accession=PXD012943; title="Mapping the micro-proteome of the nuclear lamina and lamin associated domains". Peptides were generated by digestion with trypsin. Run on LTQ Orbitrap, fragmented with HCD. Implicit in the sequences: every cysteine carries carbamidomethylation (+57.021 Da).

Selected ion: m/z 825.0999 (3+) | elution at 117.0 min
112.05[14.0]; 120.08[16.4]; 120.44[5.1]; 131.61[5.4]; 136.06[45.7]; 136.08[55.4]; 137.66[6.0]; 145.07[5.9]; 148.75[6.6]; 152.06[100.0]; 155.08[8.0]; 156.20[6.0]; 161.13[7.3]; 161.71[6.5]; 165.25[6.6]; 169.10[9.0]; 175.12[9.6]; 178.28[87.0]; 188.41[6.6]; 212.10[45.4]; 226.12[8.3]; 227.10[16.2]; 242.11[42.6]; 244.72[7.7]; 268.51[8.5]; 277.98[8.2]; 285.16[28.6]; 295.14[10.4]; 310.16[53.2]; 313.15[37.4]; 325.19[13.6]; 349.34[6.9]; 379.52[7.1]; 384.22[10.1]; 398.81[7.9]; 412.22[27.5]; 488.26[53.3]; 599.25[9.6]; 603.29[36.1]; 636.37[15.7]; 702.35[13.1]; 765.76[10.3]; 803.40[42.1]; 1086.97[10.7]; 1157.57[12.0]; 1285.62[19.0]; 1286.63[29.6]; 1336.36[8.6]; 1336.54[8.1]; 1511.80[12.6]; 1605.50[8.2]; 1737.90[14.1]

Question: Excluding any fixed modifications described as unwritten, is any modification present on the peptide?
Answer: Yes. To report: biotinylation on K14.

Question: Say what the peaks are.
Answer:
| m/z | ion |
|---|---|
| 175.12 | y1 |
| 488.26 | y4 |
| 603.29 | y5 |
| 702.35 | y6 |
| 803.40 | y7 |
| 1157.57 | y8 |
| 1285.62 | y9 |
| 1511.80 | y11 |
| 1737.90 | y13 |
| 242.11 | b3 |
| 313.15 | b4 |
| 412.22 | b5 |
| 295.14 | b4-H2O |
| 285.16 | a4 |
| 384.22 | a5 |
| 226.12 | internal-GPA |
| 325.19 | internal-PNL |
| 1286.63 | y9 isotope |

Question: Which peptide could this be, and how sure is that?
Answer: {"SGPAVPNLPELIQK[+226.0776]TVDQGQR": "90%"}

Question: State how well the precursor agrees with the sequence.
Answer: The theoretical value, m/z 825.1004, yields a relative error of -0.7 ppm.